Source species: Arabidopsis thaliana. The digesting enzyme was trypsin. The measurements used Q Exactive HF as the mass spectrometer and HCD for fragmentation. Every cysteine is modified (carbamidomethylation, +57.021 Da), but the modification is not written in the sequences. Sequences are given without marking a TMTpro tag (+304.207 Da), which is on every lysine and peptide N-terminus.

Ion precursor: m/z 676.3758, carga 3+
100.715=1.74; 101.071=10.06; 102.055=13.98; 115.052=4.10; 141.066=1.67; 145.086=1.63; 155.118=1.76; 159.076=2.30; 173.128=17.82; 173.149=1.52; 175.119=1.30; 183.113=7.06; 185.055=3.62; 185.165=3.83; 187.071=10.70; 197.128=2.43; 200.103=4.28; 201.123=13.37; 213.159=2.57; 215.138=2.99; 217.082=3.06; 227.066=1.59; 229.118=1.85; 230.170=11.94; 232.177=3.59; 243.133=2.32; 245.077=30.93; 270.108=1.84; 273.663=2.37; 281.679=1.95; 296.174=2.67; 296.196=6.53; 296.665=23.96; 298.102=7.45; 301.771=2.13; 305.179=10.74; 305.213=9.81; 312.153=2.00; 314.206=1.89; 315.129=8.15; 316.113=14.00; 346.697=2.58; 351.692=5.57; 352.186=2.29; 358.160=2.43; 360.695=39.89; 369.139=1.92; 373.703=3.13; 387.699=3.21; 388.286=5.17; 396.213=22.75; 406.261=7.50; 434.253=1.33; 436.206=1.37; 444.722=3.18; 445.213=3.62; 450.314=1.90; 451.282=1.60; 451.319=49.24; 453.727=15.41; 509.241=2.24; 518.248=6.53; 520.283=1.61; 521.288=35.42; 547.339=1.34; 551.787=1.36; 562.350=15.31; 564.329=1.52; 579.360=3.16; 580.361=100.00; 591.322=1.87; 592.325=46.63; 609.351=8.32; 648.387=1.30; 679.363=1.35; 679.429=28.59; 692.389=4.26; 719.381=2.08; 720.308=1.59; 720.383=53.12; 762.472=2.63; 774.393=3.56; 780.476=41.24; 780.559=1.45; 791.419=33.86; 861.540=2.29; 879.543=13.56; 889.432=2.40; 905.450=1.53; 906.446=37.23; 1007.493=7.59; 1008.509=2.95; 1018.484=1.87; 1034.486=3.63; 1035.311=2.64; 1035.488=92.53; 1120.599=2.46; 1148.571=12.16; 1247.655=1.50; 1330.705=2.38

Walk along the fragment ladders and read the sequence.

The neutral mass of the precursor (m/z 676.3758, 3+) is 2026.106 Da.

Start at 19.018 (water plus a proton) and follow the y series from the C-terminus:
y1 451.319: +432.301 = K(+304.21)
y2 580.361: +129.042 = E
y3 679.429: +99.068 = V
y4 780.476: +101.047 = T
y5 879.543: +99.067 = V
Last y ion to MH+: 1147.57 = a gap that this step does not resolve

Take a proton (1.007) as the start and read the b series from the N-terminus:
b1 406.261: +405.254 = T with the terminal +304.21
b2 521.288: +115.027 = D
b3 592.325: +71.037 = A
b4 720.383: +128.058 = Q
b5 791.419: +71.036 = A
b6 906.446: +115.027 = D
b7 1035.488: +129.042 = E
b8 1148.571: +113.083 = L/I

The matching peptide is TDAQADEIVTVEK; 2026.108 Da is its calculated mass. The ladders do not distinguish L from I.

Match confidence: 0.99
Fragment matches: [(101.071, "imm(Q)"), (102.055, "imm(E)"), (159.076, "int DA-CO"), (173.128, "int VT-CO"), (183.113, "int VT-H2O"), (185.165, "int IV-CO"), (187.071, "int DA"), (200.103, "int AQ"), (201.123, "int VT"), (213.159, "int IV"), (215.138, "int EI-CO"), (217.082, "int DE-CO"), (227.066, "int DE-H2O"), (229.118, "int VE"), (243.133, "int EI"), (245.077, "int DE"), (281.679, "y2-H2O++"), (296.196, "int IVT-H2O"), (298.102, "int ADE-H2O"), (305.213, "cleaved tag"), (314.206, "int IVT"), (315.129, "int DAQ"), (316.113, "int ADE"), (358.160, "int DEI"), (406.261, "b1+"), (451.319, "y1+"), (521.288, "b2+"), (562.350, "y2-H2O+"), (564.329, "a3+"), (580.361, "y2+"), (592.325, "b3+"), (679.429, "y3+"), (692.389, "a4+"), (720.383, "b4+"), (762.472, "y4-H2O+"), (774.393, "b5-NH3+"), (780.476, "y4+"), (791.419, "b5+"), (861.540, "y5-H2O+"), (879.543, "y5+"), (906.446, "b6+"), (1007.493, "a7+"), (1035.488, "b7+"), (1148.571, "b8+")]